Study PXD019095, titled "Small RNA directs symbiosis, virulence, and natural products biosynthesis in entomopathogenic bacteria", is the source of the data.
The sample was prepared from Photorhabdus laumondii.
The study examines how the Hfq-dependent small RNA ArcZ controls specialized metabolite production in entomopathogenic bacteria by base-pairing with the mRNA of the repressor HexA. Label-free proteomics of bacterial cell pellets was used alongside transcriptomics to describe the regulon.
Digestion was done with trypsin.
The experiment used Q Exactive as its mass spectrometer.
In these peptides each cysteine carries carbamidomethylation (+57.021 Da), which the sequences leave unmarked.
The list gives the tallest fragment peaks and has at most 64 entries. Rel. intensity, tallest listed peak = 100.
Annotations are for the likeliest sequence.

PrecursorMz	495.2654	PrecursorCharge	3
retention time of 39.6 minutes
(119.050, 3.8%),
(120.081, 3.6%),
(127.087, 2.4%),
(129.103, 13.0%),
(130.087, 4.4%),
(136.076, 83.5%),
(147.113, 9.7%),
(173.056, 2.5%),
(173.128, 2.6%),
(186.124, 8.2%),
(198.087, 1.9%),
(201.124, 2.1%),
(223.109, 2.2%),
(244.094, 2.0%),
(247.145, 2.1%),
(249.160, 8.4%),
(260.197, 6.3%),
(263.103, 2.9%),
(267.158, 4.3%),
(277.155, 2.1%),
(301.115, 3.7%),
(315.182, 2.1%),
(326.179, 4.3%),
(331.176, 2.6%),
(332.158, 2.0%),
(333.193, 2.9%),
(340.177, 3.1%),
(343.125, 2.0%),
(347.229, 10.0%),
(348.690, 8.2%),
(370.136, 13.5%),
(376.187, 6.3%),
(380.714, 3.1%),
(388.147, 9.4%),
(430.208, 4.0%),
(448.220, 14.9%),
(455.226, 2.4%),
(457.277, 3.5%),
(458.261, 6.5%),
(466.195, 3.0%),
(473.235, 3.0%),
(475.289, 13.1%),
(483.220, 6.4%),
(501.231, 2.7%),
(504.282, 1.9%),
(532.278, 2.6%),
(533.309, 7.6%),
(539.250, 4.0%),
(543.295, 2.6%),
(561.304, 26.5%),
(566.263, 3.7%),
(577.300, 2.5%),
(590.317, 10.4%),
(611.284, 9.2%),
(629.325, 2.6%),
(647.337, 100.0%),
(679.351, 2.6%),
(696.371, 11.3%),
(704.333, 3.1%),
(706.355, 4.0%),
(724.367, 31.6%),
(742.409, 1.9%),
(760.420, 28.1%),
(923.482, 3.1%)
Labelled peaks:
y6	647.337
imm. Y	136.076
b6	724.367
y7	760.420
b5	561.304
b4	448.220
y4	475.289
y1-H2O	129.103
a6	696.371
y5	590.317
y3	347.229
y1	147.113
internal GDQS	388.147
internal IY-CO	249.160
b2	186.124
a5	533.309
y4-NH3	458.261
internal FDI	376.187
y2	260.197
y1-NH3	130.087
b4-H2O	430.208
internal FDIY	539.250
b6-H2O	706.355
internal GDQ	301.115
imm. F	120.081
y4-H2O	457.277
y7++	380.714
y8	923.482
b3	333.193
internal FD	263.103
b5-H2O	543.295
y6-H2O	629.325
internal SI-CO	173.128
internal GD	173.056
internal SI	201.124
internal IY	277.155
b3-H2O	315.182
internal DQ	244.094
internal KFDI	504.282
y7-H2O	742.409
Top hit: GKFDIYIGDQSIK - very strong
Modifications: none | Calculated monoisotopic mass: 1482.7718 Da | Mass error: +1.7 ppm | Explained intensity: 83% | Cleavages seen: 11 of 12 | Precursor neutral mass: 1482.774 Da | Residues the ladder does not order: G1-K2